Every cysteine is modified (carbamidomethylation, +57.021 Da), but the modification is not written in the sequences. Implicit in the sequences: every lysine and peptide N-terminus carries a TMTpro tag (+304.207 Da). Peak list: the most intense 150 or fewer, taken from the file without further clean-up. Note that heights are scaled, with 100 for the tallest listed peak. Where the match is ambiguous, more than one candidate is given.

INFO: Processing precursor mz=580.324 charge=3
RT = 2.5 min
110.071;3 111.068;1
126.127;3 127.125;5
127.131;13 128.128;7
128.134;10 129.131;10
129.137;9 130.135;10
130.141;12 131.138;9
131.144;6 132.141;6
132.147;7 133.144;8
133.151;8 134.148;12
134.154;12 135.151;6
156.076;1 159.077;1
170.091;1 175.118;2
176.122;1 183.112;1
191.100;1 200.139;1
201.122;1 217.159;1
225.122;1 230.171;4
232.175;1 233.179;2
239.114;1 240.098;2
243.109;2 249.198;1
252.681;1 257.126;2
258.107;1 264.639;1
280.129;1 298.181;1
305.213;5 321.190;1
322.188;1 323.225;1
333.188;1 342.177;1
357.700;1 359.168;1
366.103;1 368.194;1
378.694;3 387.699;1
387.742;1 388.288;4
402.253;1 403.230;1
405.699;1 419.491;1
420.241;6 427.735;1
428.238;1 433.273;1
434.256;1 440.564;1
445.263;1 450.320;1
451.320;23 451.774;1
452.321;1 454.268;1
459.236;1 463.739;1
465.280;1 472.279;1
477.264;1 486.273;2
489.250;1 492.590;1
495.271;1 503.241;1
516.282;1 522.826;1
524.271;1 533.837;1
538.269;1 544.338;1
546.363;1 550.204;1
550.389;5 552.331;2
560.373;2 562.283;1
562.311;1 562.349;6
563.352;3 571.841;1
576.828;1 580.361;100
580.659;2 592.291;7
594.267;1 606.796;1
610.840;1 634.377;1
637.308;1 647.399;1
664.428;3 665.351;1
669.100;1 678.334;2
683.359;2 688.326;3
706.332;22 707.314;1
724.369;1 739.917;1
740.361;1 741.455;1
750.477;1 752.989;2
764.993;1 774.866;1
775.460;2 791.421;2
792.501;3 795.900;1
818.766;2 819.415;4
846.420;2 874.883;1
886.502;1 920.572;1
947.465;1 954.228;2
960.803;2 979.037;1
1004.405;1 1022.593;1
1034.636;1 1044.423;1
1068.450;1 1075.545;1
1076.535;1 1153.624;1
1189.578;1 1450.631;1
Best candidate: N[Deamidated]GDNIQQNVK
Estimated probability: 99%
Elemental formula: C61[13C]14H125N17[15N]4O25
Calculated monoisotopic mass: 1737.9507 Da
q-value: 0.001
Protein match: High affinity cAMP-specific and IBMX-insensitive 3',5'-cyclic phosphodiesterase 8A (PDE8A, O60658)
Protein positions: 296-305
Observed mass: 1737.950 Da
Residues the ladder does not order: none
Annotated peaks: 451.320 y1, 706.332 b4, 127.131 reporter ion, 134.148 reporter ion, 130.141 reporter ion, 134.154 reporter ion, 129.131 reporter ion, 130.135 reporter ion, 128.134 reporter ion, 131.138 reporter ion, 129.137 reporter ion, 133.151 reporter ion, 133.144 reporter ion, 128.128 reporter ion, 592.291 b3, 132.147 reporter ion, 135.151 reporter ion, 132.141 reporter ion, 131.144 reporter ion, 420.241 b1, 305.213 intact tag, 127.125 reporter ion, 550.389 y2, 819.415 b5, 126.127 reporter ion, 664.428 y3, 688.326 b4-18, 792.501 y4, 243.109 int. QN, 678.334 a4, 791.421 a5, 257.126 int. QQ, 775.460 y4-17, 477.264 b2, 1075.545 b7, 342.177 int. QNV, 947.465 b6, 452.321 y1 13C, 647.399 y3-17, 1189.578 b8

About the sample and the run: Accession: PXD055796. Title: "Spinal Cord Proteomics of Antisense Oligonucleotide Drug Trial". The sample is from Homo sapiens. Sample conditions: run type: fraction series; material: spinal cord tissue; extract: high-pH reversed-phase peptide fraction; fraction: 56. Peptides were generated by digestion with trypsin. Precursors were fragmented using HCD; instrument: Orbitrap Astral.